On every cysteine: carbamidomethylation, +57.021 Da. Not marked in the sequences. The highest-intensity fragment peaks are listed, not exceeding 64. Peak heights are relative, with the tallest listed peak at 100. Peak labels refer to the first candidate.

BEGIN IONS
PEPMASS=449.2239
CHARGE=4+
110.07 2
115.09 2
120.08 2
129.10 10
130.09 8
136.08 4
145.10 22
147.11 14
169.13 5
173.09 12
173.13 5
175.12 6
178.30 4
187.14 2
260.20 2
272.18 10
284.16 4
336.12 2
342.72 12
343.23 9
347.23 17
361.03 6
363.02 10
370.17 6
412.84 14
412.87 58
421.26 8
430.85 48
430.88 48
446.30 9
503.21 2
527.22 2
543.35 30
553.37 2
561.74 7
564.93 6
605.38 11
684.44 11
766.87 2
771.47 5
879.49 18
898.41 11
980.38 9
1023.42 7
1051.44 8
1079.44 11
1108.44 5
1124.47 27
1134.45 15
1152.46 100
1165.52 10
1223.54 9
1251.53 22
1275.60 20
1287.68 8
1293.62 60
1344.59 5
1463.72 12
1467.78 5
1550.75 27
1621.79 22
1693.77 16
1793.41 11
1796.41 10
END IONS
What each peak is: nothing assigned
Best hit: none found
Precursor neutral mass: 1792.866 Da

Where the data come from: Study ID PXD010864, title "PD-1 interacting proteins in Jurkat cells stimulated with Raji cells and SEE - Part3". The biological material was derived from Homo sapiens. Experimental condition: strain: Jurkat T cells with Raji B cells; material: cell lysate; extract: Strep-Tactin affinity purification of PD-1 complexes. Peptides were generated by digestion with trypsin. MS/MS acquired on Orbitrap Fusion Lumos. The software merged each recognised isotope cluster into one peak at charge 1.